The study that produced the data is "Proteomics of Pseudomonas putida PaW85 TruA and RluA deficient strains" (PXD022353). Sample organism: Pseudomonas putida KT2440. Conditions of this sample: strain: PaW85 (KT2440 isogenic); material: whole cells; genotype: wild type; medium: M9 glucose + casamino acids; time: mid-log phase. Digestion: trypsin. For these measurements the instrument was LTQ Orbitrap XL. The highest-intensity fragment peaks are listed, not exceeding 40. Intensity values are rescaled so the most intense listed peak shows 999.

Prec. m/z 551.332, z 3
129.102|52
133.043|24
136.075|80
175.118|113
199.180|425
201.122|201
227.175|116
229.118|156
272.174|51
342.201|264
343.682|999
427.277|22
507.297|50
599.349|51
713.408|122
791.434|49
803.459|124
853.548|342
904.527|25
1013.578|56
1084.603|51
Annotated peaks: 853.548 is y8, 427.277 is y8(2+), 1013.578 is y9, 507.297 is y9(2+), 599.349 is y11(2+), 713.408 is y13(2+), 227.175 is b2, 342.201 is b3, 129.102 is y1-H2O, 199.180 is a2, 201.122 is internal LD-CO, 229.118 is internal LD, 133.043 is immonium C(cam)
Call: LLDILAC(+57.02)PITKGPLK
ID confidence: 90%
Mods: carbamidomethylation on C7; Molecular formula: C76H134N18O20S; Calculated monoisotopic mass: 1650.9743 Da; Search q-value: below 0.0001; From protein: UPF0434 protein PP_1901 (PP_1901, Q88LM8); Organism: Pseudomonas putida